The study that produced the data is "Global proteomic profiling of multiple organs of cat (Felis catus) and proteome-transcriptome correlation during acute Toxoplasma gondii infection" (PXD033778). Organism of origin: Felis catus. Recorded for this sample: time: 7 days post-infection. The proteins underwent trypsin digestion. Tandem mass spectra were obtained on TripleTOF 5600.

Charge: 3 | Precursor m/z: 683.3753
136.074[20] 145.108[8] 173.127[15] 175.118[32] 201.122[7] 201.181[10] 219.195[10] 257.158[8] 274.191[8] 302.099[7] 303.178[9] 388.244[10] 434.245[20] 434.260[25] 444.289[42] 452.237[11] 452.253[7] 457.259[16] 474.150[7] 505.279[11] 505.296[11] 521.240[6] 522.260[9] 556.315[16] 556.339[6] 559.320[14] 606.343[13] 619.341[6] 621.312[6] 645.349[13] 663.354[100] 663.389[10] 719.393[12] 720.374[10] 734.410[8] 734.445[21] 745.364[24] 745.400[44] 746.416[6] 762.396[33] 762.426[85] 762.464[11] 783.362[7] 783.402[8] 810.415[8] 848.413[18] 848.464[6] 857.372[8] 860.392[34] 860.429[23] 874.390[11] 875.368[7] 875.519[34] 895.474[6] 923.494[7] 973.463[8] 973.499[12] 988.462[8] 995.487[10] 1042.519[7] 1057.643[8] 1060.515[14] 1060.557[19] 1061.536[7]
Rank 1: [+304.2054]-EATGVLLSIDGEDGIVR
Match probability: 99%
Modifications: an iTRAQ 8-plex tag on the N-terminus; Formula: C81[13C]7H150N23[15N]O31; Theoretical neutral mass: 2047.1104 Da; Matched intensity: 45%; Bonds covered: 12 of 16; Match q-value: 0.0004; Protein match: Transcription elongation factor SPT5 (SUPT5H, A0ABI7X3F3); Location: 1050-1066; Precursor neutral mass: 2047.104 Da; Stretches of unproven order: I9-E12, G14-I15
Fragment ions: y1 (175.118), y2 (274.191), y4 (444.289), y5 (559.320), y9 (973.499), y10 (1060.515), b1 (434.260), b2 (505.296), b3 (606.343), b4 (663.354), b5 (762.426), b6 (875.519), y2-NH3 (257.158), y10-H2O (1042.519), y10-NH3++ (522.260), b4-H2O (645.349), LS-CO internal (173.127), LS internal (201.122), DGE internal (302.099)